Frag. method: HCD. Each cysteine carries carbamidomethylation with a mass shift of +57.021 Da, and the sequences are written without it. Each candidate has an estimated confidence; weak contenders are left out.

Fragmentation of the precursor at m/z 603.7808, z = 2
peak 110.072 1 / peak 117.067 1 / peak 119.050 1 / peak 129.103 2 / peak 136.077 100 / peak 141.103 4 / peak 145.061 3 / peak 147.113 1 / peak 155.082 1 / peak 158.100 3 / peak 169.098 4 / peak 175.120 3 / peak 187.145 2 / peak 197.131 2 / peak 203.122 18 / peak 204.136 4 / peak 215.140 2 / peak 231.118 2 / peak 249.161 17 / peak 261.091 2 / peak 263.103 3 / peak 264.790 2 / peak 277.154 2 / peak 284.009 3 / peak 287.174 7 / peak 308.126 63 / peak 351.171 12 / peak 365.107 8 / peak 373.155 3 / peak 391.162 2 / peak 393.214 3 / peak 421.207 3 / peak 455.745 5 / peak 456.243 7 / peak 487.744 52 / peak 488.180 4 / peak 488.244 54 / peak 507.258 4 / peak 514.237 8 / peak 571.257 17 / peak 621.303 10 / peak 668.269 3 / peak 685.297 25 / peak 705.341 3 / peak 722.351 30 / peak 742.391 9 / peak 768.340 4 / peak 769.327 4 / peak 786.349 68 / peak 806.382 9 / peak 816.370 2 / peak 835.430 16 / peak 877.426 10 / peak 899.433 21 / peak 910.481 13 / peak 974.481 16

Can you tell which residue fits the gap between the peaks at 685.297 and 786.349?
Spacing 101.052 -> threonine (T), residue mass 101.048.

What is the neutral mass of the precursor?
In daltons, 1205.547, from (m/z − 1.00728) × 2.

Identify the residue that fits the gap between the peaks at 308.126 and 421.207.
The gap equals 113.081 and corresponds to leucine or isoleucine (L/I), which has a residue mass of 113.084.

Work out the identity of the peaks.
ion	m/z
a2	117.067
y1-H2O	129.103
imm(Y)	136.077
b2	145.061
y1	147.113
internal IT-CO	187.145
internal IT-H2O	197.131
y2	204.136
internal IT	215.140
internal YI-CO	249.161
internal YI	277.154
y3-CH4SO	287.174
b3	308.126
y3	351.171
a4	393.214
b4	421.207
y5-CH4SO	507.258
y4	514.237
y5	571.257
y6-CH4SO	621.303
y6-NH3	668.269
y6	685.297
y7-CH4SO	722.351
y7-H2O	768.340
y7-NH3	769.327
y7	786.349
y8-CH4SO	835.430
y8	899.433

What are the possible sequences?
SGYITNGYM[Oxidation]GK (prob. 99%)

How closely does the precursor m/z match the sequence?
From the calculated m/z, 603.7766, an error of +6.9 ppm follows.

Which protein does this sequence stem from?
FMR1-interacting protein NUFIP2 (NUFIP2, Q7Z417), residues 195 to 205.

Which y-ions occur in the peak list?
y1, y2, y3, y4, y5, y6, y7 and y8.